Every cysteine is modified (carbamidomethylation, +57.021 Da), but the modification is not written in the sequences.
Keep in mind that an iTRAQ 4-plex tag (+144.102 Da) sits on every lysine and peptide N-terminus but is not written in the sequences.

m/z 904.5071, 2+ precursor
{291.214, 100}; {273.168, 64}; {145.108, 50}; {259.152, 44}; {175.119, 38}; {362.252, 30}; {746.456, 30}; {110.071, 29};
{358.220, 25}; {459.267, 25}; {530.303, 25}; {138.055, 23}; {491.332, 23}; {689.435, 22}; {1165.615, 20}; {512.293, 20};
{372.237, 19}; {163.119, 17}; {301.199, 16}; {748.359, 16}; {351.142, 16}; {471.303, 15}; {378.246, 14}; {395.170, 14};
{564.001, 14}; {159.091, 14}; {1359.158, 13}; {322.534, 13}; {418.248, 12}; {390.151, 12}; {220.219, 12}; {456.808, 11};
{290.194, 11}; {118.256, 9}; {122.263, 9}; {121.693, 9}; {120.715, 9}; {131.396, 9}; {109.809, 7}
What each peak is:
| m/z | ion |
|---|---|
| 291.21 | y1 +K |
| 491.33 | y3 +SL |
| 689.44 | y5 +PT |
| 746.46 | y6 +G |
| 1165.62 | y11 |
| 273.17 | b1 +Q |
| 372.24 | b2 +V |
| 459.27 | b3 +S |
| 530.30 | b4 +A |
| 512.29 | b4-H2O |
| 145.11 | whole tag |
Peptide: QVSALGSSSTGPTSLK
Reliability: 99%
Alternatives: none found
Mods: only the fixed ones
Bonds covered: 9 of 15
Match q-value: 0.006
Measured neutral mass: 1807.000 Da

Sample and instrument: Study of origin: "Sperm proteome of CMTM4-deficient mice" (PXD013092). Species: Mus musculus. Conditions of this sample: material: sperm; itraq mix: Cmtm4 knockout and wild type. Enzyme used for proteolysis: trypsin. The experiment used Q Exactive as its mass spectrometer.